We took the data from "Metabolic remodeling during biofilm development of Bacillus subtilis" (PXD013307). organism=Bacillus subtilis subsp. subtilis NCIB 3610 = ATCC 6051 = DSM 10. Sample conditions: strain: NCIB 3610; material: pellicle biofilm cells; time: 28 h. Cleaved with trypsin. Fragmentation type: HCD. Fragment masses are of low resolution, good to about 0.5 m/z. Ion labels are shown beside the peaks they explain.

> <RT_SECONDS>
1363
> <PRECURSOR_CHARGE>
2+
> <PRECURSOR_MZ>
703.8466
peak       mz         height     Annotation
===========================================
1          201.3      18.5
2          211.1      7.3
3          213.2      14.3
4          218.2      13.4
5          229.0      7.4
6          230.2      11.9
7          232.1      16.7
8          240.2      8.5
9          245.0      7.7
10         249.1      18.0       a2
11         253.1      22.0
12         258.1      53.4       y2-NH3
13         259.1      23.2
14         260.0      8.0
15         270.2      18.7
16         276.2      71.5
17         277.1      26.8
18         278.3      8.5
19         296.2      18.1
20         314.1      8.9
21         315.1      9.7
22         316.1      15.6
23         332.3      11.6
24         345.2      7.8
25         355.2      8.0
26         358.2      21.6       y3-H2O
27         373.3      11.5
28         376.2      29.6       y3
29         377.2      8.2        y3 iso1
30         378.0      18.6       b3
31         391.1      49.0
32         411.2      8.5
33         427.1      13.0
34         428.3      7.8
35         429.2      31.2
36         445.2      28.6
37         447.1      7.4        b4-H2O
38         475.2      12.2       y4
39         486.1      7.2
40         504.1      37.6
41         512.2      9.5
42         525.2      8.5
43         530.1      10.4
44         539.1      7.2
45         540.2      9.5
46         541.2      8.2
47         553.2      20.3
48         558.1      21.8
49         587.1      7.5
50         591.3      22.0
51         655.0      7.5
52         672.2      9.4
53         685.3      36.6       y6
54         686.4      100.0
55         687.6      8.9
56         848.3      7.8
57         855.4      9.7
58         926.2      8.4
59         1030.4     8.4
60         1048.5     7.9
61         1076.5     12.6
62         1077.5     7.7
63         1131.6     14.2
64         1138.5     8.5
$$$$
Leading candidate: M[Oxidation]ETSQEPLVTQK
Estimated probability: 0.90
Theoretical neutral mass: 1405.6759 Da
Taxon: Bacillus subtilis
Precursor neutral mass: 1405.679 Da